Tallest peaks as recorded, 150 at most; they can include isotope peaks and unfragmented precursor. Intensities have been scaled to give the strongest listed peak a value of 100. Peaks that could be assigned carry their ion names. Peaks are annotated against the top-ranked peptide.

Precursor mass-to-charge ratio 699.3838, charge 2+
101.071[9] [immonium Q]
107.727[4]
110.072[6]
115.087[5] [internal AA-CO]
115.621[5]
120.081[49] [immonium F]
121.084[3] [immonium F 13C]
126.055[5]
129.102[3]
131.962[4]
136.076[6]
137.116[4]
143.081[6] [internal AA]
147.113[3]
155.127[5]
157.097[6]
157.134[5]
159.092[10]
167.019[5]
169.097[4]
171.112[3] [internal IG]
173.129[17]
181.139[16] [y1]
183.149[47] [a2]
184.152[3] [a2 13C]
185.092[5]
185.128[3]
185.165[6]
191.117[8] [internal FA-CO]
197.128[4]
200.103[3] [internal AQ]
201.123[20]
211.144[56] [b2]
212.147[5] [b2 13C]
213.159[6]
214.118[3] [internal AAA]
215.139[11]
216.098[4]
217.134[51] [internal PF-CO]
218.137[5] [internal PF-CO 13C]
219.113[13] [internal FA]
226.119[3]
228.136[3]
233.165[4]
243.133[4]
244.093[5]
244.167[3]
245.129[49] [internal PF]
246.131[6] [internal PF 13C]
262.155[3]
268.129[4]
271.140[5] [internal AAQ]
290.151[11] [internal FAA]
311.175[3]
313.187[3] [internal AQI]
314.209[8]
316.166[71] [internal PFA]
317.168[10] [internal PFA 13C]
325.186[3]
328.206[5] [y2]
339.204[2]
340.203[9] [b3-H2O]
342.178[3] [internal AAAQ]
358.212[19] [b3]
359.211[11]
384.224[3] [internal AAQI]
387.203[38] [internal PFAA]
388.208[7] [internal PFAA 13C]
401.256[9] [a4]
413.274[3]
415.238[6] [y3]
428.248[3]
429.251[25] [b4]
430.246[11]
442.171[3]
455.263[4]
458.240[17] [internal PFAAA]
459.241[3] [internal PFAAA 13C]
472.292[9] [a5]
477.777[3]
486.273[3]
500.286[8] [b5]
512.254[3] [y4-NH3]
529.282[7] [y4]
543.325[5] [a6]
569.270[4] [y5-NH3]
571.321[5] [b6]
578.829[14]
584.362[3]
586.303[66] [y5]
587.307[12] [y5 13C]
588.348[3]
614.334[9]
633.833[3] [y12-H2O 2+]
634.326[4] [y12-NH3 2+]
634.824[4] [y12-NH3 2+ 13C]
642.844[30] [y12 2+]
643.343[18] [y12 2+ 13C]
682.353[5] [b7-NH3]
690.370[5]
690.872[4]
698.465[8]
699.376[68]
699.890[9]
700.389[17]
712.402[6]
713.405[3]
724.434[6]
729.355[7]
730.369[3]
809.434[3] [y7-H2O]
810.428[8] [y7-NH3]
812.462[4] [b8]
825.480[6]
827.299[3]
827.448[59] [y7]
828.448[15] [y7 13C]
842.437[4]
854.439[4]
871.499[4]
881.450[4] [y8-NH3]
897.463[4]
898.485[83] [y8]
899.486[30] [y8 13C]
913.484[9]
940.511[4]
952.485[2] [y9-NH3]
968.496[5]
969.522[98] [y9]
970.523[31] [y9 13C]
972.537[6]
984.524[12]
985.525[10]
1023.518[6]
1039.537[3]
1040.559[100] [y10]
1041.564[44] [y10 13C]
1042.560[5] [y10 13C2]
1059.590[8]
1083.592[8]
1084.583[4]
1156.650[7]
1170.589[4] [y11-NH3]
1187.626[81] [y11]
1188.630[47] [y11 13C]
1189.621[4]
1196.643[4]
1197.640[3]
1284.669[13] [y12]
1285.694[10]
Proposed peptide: LPFAAAQIGNSFR[Label:13C(6)]
Probability correct: 99%
Mods: a heavy SILAC label on R13 | Elemental formula: C58[13C]6H98N18O17 | Calculated monoisotopic mass: 1396.7559 Da | Precursor error: -2.0 ppm | Share of listed intensity explained: 73% | Bonds covered: 11 of 12 | Source protein: Glycine--tRNA ligase (GARS1, P41250) | Taxon: Homo sapiens | Observed mass: 1396.753 Da

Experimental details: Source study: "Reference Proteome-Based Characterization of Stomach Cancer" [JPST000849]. Sampled organism(s): Homo sapiens. Recorded for this sample: strain: SNU-1; material: cells; health: stomach cancer; fraction: fraction 7. The enzyme used for digestion was trypsin. Instrument = Q Exactive; fragmentation = HCD.